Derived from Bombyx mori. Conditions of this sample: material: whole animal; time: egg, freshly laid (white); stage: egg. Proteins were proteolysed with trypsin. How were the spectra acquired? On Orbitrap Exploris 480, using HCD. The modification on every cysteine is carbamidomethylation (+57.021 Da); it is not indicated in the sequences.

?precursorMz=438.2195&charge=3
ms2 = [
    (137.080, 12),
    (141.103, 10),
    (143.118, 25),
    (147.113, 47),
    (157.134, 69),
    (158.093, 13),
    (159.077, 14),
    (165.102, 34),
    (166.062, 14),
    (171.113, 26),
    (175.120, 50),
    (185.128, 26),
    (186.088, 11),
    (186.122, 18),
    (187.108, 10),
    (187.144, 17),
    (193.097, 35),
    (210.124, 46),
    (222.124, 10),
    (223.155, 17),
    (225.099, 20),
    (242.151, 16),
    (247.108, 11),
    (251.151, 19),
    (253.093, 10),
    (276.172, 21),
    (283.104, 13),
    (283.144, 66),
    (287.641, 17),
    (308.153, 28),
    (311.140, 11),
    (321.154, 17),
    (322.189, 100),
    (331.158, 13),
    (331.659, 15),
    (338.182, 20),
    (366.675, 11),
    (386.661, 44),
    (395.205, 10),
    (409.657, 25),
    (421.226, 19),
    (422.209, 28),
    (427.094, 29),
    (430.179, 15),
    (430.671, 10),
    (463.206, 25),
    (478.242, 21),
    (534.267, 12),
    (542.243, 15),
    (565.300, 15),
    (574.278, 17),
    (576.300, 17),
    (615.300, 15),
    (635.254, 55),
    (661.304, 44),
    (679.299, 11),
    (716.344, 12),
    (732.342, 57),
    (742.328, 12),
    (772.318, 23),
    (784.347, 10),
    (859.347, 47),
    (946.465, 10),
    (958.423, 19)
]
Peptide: IHIHDYQCVK 0.90
Elemental formula: C58H89N17O16S; Theoretical neutral mass: 1311.6394 Da; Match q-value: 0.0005; Residues whose order the peaks leave open: I1-H2, I3-Y6, Q7-V9
Marked peaks: y1 (147.113); b2 (251.151); a2 (223.155); y4 (534.267)